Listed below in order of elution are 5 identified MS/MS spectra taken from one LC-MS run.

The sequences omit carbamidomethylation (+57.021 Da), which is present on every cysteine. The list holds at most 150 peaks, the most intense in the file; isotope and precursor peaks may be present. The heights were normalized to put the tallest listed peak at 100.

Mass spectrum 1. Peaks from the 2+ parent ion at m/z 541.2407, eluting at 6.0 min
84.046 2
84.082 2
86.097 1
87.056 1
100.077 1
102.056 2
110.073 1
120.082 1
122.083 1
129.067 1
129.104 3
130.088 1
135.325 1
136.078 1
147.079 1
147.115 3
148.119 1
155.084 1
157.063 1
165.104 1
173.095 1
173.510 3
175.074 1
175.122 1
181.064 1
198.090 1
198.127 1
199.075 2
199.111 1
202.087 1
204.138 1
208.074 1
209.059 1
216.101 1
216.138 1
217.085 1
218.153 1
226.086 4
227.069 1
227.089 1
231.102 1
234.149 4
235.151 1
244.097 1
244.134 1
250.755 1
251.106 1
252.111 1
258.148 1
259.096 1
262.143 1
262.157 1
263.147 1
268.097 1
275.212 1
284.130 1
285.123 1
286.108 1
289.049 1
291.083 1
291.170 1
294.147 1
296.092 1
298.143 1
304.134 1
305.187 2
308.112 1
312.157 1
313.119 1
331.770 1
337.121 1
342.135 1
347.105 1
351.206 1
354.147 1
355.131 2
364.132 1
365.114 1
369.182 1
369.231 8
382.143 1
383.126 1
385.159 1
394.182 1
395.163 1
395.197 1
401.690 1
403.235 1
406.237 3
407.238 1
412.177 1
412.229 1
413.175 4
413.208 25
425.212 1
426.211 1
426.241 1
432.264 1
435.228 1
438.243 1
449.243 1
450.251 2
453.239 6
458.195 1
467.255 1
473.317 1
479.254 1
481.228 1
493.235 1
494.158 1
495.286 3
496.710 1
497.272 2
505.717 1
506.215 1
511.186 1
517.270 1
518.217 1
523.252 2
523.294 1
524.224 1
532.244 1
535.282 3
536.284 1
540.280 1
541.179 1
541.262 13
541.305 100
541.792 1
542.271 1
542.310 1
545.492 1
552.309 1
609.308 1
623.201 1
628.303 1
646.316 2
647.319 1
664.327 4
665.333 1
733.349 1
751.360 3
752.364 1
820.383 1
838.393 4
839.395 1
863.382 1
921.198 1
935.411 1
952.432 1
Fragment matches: 234.149 = y2+, 838.393 = y8+, 664.327 = y6+, 226.086 = b2-H2O+, 751.360 = y7+, 535.282 = y5+, 406.237 = y4+, 147.115 = y1+, 129.104 = y1-H2O+, 305.187 = y3+, 84.046 = imm E-H2O, 84.082 = imm K-NH3, 102.056 = a1+, 646.316 = y6-H2O+, 216.138 = y2-H2O+, 130.088 = y1-NH3+, 517.270 = y5-H2O+, 752.364 = y7+ isotope, 244.097 = b2+, 839.395 = y8+ isotope, 665.333 = y6+ isotope, 313.119 = b3-H2O+, 733.349 = y7-H2O+, 148.119 = y1+ isotope, 536.284 = y5+ isotope, 216.101 = a2+, 820.383 = y8-H2O+, 227.069 = b2-NH3+, 532.244 = precursor-H2O++, 407.238 = y4+ isotope, 935.411 = y9-NH3+, 952.432 = y9+, 227.089 = b2-H2O+ isotope, 87.056 = imm N, 235.151 = y2+ isotope, 647.319 = y6-H2O+ isotope
Putative IDs:
1. ENSSEETASK 0.99
Share of listed intensity explained: 19%
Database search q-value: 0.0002
Precursor neutral mass: 1080.467 Da

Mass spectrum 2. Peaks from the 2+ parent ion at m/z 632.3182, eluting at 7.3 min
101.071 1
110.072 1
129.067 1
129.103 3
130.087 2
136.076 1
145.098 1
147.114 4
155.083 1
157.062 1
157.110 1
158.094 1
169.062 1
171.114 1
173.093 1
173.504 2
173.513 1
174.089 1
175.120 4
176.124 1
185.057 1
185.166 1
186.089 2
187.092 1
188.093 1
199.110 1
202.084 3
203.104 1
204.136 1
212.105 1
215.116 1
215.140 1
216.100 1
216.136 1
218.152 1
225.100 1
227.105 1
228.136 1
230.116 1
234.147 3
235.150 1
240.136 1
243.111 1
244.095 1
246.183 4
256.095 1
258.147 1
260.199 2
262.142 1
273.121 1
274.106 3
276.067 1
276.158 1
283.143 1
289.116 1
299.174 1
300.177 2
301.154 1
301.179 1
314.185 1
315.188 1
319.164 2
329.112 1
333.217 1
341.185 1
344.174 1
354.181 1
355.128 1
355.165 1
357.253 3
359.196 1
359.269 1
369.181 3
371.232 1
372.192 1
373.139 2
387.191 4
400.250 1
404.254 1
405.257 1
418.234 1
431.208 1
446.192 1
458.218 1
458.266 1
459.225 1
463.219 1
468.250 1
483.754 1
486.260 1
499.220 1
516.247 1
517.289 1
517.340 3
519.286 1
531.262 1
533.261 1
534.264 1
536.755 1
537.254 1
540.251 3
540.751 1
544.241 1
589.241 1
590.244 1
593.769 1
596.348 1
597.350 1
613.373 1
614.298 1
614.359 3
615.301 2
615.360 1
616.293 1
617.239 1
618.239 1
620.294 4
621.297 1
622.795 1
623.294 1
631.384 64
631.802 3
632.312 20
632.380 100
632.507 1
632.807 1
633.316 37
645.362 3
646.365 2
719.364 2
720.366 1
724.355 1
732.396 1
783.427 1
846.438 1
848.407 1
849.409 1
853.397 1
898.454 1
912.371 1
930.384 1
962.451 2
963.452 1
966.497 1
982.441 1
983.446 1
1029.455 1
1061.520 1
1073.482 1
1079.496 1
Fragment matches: 147.114 = y1+, 129.103 = y1-H2O+, 234.147 = y2+, 645.362 = y6+, 646.365 = y6+ isotope, 130.087 = y1-NH3+, 235.150 = y2+ isotope, 216.136 = y2-H2O+, 732.396 = y7+, 846.438 = y8+, 203.104 = b2+
Putative IDs:
1. TTNTNSPNSISK 0.90
Share of listed intensity explained: 5%
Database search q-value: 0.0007
Precursor neutral mass: 1262.622 Da

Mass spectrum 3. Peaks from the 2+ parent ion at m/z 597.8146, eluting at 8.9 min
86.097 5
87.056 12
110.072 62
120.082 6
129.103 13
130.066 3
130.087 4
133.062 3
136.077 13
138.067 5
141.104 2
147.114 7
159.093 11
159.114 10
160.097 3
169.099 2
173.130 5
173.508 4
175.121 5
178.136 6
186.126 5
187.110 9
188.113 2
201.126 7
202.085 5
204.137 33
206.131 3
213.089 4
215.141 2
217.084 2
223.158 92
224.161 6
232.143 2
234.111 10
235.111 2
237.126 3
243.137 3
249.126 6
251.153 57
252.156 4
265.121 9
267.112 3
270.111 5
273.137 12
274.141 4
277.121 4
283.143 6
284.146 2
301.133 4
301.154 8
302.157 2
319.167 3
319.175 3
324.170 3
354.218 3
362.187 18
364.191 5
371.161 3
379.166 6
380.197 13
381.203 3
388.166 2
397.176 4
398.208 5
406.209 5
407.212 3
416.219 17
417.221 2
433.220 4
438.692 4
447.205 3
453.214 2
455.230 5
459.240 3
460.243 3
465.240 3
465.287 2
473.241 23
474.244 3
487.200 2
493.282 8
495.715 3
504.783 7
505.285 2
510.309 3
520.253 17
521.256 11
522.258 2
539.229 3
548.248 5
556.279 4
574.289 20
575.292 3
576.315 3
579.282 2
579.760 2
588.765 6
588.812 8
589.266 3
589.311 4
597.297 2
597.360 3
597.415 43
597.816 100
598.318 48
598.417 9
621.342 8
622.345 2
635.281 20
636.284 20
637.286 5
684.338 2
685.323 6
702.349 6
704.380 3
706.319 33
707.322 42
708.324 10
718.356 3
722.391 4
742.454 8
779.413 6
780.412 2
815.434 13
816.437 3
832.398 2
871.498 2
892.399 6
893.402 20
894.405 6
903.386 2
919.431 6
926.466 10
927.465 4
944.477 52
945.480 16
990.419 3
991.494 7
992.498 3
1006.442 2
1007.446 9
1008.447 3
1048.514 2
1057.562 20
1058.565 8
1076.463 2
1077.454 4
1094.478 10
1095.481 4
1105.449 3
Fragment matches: 597.816 = precursor++, 223.158 = a2+, 110.072 = imm H, 251.153 = b2+, 944.477 = y9+, 598.318 = precursor++ isotope, 204.137 = y2+, 473.241 = y5+, 574.289 = y6+, 1057.562 = y10+, 362.187 = b3-H2O+, 416.219 = y4+, 945.480 = y9+ isotope, 815.434 = y8+, 129.103 = y1-H2O+, 380.197 = b3+, 926.466 = y9-H2O+, 187.110 = y2-NH3+, 588.812 = precursor-H2O++, 621.342 = b5+, 493.282 = b4+, 301.154 = y3-H2O+, 1058.565 = y10+ isotope, 147.114 = y1+, 991.494 = b9+, 685.323 = y7-NH3+, 702.349 = y7+, 779.413 = b7+, 224.161 = a2+ isotope, 455.230 = y5-H2O+, 270.111 = internal-GPD, 86.097 = imm L/I, 398.208 = y4-H2O+, 186.126 = y2-H2O+, 722.391 = b6+, 589.311 = precursor-H2O++ isotope, 252.156 = b2+ isotope, 556.279 = y6-H2O+, 213.089 = internal-PD, 130.087 = y1-NH3+, 927.465 = y9-H2O+ isotope, 575.292 = y6+ isotope, 816.437 = y8+ isotope, 371.161 = internal-TGPD, 243.137 = internal-IE, 474.244 = y5+ isotope, 704.380 = b6-H2O+, 381.203 = b3+ isotope, 319.167 = y3+, 992.498 = b9+ isotope, 237.126 = y5++, 302.157 = y3-H2O+ isotope, 417.221 = y4+ isotope, 1048.514 = b10+, 622.345 = b5+ isotope, 684.338 = y7-H2O+, 215.141 = internal-IE-CO, 780.412 = b7+ isotope, 465.287 = a4+, 188.113 = y2-NH3+ isotope
Putative IDs:
1. HIELQTGPDGK 0.99
Share of listed intensity explained: 58%
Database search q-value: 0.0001
Precursor neutral mass: 1193.615 Da

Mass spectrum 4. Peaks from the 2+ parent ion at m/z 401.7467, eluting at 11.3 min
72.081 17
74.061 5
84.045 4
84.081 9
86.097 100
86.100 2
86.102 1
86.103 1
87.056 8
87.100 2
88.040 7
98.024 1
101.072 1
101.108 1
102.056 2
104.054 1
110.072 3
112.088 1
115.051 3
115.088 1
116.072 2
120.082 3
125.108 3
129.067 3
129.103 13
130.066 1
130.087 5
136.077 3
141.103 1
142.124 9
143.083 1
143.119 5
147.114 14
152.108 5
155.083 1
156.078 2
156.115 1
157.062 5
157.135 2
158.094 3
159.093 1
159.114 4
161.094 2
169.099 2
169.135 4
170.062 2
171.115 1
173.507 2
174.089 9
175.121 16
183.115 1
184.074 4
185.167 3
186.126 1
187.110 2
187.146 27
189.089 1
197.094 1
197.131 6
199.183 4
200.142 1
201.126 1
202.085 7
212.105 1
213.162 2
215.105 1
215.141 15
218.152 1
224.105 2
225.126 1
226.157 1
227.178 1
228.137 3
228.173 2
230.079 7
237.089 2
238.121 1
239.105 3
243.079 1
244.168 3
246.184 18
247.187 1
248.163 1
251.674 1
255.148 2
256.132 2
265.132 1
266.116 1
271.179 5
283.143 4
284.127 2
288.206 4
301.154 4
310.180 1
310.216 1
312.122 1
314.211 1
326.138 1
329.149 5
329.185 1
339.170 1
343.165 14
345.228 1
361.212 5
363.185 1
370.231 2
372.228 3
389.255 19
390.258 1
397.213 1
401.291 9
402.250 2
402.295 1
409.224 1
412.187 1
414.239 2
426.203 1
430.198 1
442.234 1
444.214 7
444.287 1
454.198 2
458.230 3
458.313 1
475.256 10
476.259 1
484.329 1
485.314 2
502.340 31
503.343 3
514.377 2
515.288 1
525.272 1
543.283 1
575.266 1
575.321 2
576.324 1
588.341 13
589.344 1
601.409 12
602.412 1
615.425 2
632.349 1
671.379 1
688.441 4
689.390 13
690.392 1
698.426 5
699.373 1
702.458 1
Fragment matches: 86.097 = imm L/I, 502.340 = y4+, 389.255 = y3+, 72.081 = imm V, 175.121 = y1+, 601.409 = y5+, 174.089 = a2+, 87.056 = a1+, 202.085 = b2+, 74.061 = imm T, 271.179 = y2-NH3+, 159.114 = internal-SV-CO, 301.154 = b3+, 288.206 = y2+, 688.441 = y6+, 283.143 = b3-H2O+, 184.074 = b2-H2O+, 503.343 = y4+ isotope, 185.167 = internal-VI-CO, 372.228 = y3-NH3+, 158.094 = y1-NH3+, 187.110 = internal-SV, 414.239 = b4+, 284.127 = b3-NH3+, 213.162 = internal-VI, 169.099 = internal-SV-H2O, 485.314 = y4-NH3+, 484.329 = y4-H2O+, 515.288 = b5+, 390.258 = y3+ isotope, 397.213 = b4-NH3+, 602.412 = y5+ isotope, 251.674 = y4++, 314.211 = internal-VIT, 112.088 = imm R-NH3
Putative IDs:
1. NSVITIR 0.99
Share of listed intensity explained: 44%
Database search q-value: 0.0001
Precursor neutral mass: 801.479 Da
Probably mixed in: LTINDVK, 2+, precursor 401.74. Ions: 147.114 = y1+, 215.141 = b2+, 246.184 = y2+, 361.212 = y3+, 475.256 = y4+, 588.341 = y5+, 689.390 = y6+

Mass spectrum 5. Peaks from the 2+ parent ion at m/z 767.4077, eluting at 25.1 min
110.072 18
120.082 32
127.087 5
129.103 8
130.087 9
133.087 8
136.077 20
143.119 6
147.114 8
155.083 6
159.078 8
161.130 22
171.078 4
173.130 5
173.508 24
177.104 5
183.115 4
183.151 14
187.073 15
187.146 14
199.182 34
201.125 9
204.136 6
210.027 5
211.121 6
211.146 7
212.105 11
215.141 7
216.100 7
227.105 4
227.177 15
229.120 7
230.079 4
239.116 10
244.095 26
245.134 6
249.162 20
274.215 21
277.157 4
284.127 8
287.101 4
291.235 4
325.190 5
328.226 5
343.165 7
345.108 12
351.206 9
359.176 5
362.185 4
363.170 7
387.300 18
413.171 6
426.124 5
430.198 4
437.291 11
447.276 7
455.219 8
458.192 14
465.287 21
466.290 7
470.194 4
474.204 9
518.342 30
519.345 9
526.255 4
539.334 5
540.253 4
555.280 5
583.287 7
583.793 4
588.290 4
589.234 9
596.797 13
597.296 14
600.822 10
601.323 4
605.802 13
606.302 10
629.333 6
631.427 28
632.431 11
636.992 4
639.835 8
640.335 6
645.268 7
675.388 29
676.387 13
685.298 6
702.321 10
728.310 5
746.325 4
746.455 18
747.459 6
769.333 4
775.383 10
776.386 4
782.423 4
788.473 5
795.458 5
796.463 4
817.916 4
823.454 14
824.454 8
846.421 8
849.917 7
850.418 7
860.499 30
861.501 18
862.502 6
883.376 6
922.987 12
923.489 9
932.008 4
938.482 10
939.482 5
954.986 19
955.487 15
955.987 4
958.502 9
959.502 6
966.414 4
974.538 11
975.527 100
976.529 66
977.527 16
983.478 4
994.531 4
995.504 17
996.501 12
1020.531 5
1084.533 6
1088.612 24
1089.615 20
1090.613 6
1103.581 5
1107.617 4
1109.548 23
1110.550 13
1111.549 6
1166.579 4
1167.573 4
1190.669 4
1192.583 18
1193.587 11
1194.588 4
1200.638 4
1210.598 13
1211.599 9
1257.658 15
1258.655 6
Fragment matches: 120.082 = imm F, 675.388 = y6+, 136.077 = imm Y, 249.162 = a2+, 1257.658 = y12+, 676.387 = y6+ isotope, 974.538 = y9+, 600.822 = y11++, 351.206 = y3+, 130.087 = y1-NH3+, 129.103 = y1-H2O+, 147.114 = y1+, 629.333 = y12++, 1258.655 = y12+ isotope, 204.136 = y2+, 1103.581 = y10+, 788.473 = y7+, 1200.638 = y11+, 277.157 = b2+, 1167.573 = b11-NH3+ isotope, 601.323 = y11++ isotope, 1166.579 = b11-NH3+
Putative IDs:
1. YIGPEGEIPNIFGK 0.99
Share of listed intensity explained: 14%
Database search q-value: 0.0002
Precursor neutral mass: 1532.801 Da

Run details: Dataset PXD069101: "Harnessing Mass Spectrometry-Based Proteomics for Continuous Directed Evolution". Sample species: Saccharomyces cerevisiae. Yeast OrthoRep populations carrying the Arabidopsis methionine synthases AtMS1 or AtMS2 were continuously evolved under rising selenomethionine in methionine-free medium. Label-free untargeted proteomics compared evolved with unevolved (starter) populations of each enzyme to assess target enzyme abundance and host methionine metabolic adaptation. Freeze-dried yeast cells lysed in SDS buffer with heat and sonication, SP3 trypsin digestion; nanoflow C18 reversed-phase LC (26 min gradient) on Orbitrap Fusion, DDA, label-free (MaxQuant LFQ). Conditions of this sample: method: nano C18 LC, Orbitrap Fusion DDA, label-free. Peptides were generated by digestion with trypsin. The peptide ions were fragmented by HCD.